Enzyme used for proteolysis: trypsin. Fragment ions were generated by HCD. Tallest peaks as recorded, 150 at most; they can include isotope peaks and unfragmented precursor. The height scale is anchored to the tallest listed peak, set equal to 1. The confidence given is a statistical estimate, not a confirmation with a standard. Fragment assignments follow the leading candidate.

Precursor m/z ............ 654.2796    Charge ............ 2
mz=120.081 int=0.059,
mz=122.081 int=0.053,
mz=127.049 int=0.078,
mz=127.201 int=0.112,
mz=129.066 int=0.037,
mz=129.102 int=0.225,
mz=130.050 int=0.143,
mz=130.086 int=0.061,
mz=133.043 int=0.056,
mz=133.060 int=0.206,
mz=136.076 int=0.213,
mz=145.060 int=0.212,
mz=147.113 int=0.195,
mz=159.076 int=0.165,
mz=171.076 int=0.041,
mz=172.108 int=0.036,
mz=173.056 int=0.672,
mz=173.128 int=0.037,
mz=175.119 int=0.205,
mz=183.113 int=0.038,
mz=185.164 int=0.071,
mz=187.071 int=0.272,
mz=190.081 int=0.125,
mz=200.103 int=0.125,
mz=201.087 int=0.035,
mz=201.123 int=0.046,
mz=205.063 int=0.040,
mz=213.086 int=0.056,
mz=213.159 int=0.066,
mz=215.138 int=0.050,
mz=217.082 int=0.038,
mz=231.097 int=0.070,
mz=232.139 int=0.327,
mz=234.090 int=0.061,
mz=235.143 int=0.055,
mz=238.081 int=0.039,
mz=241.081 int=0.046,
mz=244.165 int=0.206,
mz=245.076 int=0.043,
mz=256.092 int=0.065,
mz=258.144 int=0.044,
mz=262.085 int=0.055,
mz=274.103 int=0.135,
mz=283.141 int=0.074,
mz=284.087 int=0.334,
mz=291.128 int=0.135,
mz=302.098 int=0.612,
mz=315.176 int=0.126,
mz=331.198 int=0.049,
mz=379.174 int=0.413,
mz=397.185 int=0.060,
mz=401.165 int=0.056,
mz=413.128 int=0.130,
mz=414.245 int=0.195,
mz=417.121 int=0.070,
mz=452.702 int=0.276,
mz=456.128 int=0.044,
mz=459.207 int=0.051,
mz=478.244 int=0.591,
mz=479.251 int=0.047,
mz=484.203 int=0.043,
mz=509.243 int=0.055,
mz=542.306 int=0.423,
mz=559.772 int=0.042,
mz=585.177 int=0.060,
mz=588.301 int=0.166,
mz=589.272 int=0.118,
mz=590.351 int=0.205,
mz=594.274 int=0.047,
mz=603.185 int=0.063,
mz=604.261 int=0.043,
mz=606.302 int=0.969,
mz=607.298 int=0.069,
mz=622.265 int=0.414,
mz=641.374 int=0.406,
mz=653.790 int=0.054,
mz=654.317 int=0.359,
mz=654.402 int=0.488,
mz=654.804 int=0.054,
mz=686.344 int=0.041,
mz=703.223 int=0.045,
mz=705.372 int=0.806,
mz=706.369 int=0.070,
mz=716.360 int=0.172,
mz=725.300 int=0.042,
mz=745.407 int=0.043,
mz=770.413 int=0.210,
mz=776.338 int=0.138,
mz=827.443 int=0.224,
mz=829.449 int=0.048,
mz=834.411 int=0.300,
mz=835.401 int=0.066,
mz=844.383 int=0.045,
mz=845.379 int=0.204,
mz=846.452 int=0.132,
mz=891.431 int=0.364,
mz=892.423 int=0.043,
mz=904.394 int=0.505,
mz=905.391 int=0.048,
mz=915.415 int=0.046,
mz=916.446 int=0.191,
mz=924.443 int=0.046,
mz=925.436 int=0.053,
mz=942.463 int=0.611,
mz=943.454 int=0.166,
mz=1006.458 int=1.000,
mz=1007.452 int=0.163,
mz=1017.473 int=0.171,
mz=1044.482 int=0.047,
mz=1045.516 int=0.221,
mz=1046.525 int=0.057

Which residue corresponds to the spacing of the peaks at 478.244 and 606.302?
The separation is 128.058, consistent with glutamine (Q) at residue mass 128.059.

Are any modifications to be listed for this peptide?
Yes, the following: deamidation on N4 and oxidation on M10.

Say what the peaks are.
| m/z | ion |
|---|---|
| 175.12 | y_1 |
| 232.14 | y_2 |
| 379.17 | y_3 |
| 478.24 | y_4 |
| 606.30 | y_5 |
| 705.37 | y_6 |
| 834.41 | y_7 |
| 891.43 | y_8 |
| 1006.46 | y_9 |
| 173.06 | b_2 |
| 302.10 | b_3 |
| 417.12 | b_4 |
| 603.19 | b_6 |
| 315.18 | y_3-CH4SO |
| 414.25 | y_4-CH4SO |
| 542.31 | y_5-CH4SO |
| 589.27 | y_5-NH3 |
| 641.37 | y_6-CH4SO |
| 770.41 | y_7-CH4SO |
| 942.46 | y_9-CH4SO |
| 284.09 | b_3-H2O |
| 456.13 | b_5-H2O |
| 585.18 | b_6-H2O |
| 145.06 | a_2 |
| 274.10 | a_3 |
| 159.08 | internal-GE-CO |
| 187.07 | internal-GE |
| 205.06 | internal-M(+15.99)G |
| 217.08 | internal-EN(+0.98)-CO |
| 245.08 | internal-EN(+0.98) |
| 401.17 | internal-N(+0.98)GEV |
| 479.25 | y_4 13C |
| 706.37 | y_6 13C |
| 1007.45 | y_9 13C |

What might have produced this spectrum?
DGEN(+0.98)GEVQVM(+15.99)GR
Estimated confidence: 99%